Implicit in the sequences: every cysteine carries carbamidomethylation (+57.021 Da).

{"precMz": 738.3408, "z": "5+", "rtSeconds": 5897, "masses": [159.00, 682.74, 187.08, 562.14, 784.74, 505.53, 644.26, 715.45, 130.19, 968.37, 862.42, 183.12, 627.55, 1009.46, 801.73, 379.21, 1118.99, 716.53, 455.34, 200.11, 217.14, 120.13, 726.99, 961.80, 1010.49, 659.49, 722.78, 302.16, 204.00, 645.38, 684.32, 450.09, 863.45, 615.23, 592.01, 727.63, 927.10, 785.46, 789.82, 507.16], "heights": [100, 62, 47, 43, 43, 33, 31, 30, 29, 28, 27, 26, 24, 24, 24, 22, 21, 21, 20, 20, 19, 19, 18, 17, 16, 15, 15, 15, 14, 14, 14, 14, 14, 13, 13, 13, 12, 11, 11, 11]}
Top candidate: DAQPIMFHHGWPLSSDDWDAQMLFFAHQGFR 0.90
Mods: none; Precursor mass error: +1.7 ppm; Measured neutral mass: 3686.668 Da; Order taken from the database: D1-A2, Q3-D17, W18-D19, A20-Q21, H27-Q28, G29-R31
Peak assignments:
y3 379.21
y5 644.26
y6 715.45
y7 862.42
y8 1009.46
y8^2 505.53
y9^2 562.14
y10^2 627.55
y12^2 726.99
b2 187.08
b17^2 968.37
y4 or b5-H2O 507.16
imm F 120.13
imm W 159.00
y5 iso1 645.38
y7 iso1 863.45
y8 iso1 1010.49

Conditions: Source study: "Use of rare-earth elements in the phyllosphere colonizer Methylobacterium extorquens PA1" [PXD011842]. Origin (species): Methylorubrum extorquens PA1. Experimental condition: strain: PA1; material: bacterial cells. Cleaved with trypsin. Precursors were fragmented using HCD; instrument: Orbitrap Fusion. Low-resolution MS/MS; allow 0.5 m/z on fragment masses.